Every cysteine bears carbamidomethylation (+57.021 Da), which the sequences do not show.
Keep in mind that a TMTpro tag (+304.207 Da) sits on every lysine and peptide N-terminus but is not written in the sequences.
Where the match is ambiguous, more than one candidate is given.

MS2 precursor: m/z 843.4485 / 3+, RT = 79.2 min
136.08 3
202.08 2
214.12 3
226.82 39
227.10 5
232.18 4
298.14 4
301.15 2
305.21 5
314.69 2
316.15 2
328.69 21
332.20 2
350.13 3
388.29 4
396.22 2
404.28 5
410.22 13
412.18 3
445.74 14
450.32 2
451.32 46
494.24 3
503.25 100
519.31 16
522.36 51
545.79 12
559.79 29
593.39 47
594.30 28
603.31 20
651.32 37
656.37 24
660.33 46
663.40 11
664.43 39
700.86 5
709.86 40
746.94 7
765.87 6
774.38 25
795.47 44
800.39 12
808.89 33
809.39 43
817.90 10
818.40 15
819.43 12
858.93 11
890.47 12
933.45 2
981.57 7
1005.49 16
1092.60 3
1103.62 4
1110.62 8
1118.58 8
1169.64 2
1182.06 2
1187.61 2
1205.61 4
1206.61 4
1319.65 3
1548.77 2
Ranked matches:
1. VDHYADLSNVESVMAAAK (confidence 99%)
Modifications: only the fixed ones; Precursor mass error: -0.0 ppm; Share of listed intensity explained: 87%; Cleavages seen: 17 of 17; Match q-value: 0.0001; Observed mass: 2527.324 Da
Ion assignments:
y1: 451.32
y2: 522.36
y3: 593.39
y4: 664.43
y5: 795.47
y7: 981.57
y8: 1110.62
b1: 404.28
b2: 519.31
b3: 656.37
b3++: 328.69
b4: 819.43
b4++: 410.22
b5: 890.47
b5++: 445.74
b6: 1005.49
b6++: 503.25
b7: 1118.58
b7++: 559.79
b8: 1205.61
b8++: 603.31
b9: 1319.65
b9++: 660.33
b10++: 709.86
b11++: 774.38
b12++: 817.90
y8-H2O: 1092.60
b6-H2O++: 494.24
b8-H2O++: 594.30
b9-H2O++: 651.32
b10-H2O++: 700.86
b11-NH3++: 765.87
b12-H2O++: 808.89
b12-NH3++: 809.39
int. SN: 202.08
int. NV: 214.12
int. DLS-H2O: 298.14
int. SNV: 301.15
int. DLS: 316.15
int. YAD: 350.13
imm(Y): 136.08
whole tag: 305.21
b12++ isotope: 818.40
b8 isotope: 1206.61

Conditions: The digestion used trypsin. Instrument = Orbitrap Fusion Lumos.